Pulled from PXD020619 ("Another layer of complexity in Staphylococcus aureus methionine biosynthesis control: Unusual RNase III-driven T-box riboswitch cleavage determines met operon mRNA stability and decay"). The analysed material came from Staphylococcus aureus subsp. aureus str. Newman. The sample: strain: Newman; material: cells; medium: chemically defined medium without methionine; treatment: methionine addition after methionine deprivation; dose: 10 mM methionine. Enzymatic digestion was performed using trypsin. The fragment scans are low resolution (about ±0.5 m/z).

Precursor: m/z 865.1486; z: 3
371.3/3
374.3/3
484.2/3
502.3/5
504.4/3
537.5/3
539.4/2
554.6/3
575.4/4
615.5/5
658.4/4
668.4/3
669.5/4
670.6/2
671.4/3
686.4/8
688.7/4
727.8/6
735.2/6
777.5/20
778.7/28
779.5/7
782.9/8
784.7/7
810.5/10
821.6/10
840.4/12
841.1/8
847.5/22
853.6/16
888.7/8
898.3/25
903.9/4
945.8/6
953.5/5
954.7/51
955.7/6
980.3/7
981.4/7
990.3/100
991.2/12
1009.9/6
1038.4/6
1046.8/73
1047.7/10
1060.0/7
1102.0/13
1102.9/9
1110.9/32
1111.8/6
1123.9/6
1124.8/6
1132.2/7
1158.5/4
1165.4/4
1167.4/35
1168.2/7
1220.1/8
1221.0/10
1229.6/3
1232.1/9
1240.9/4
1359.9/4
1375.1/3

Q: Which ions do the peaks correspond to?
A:
504.4 y4+
575.4 y5+ +A
688.7 y6+ +L
840.4 y15++
898.3 y16++ +D
954.7 y17++ +I
990.3 y18++ +A
1046.8 y19++ +L
1110.9 y20++ +Q
1167.4 y21++ +L
778.7 y21+++
1232.1 y22++ +E
821.6 y22+++
374.3 b3+ +MEL
502.3 b4+ +Q
615.5 b5+ +L
686.4 b6+ +A
853.6 b15++
953.5 b17++ +AE
1220.1 b22++
484.2 b4-H2O+
668.4 b6-H2O+

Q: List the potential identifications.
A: MELQLAIDLLNK(+8.01)EDAAELANK(+8.01)VK(+8.01)
Match confidence: 99%
Lower-ranked matches: none in contention

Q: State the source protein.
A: 3-hexulose-6-phosphate synthase (SAV0570, Q99W39), residues 1 to 23.

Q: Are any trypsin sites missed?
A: No missed sites.